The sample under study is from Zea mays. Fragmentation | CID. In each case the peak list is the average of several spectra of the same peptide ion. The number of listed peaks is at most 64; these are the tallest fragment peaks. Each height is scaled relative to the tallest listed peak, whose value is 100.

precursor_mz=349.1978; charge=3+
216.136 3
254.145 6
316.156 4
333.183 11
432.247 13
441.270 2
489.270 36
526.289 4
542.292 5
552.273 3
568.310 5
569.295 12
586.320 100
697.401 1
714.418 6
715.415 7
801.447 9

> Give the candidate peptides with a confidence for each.
PFSKPGVTGR
Confidence: confident

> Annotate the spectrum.
586.320 is y6, 489.270 is y5, 432.247 is y4, 569.295 is y6-NH3, 333.183 is y3, 801.447 is y8, 254.145 is int. PGV, 714.418 is y7, 568.310 is y6-H2O, 316.156 is y3-NH3

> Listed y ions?
y3, y4, y5, y6, y7 and y8.

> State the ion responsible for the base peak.
For m/z 586.320, the assignment is y6: the last 6 residues (PGVTGR), charge 1+.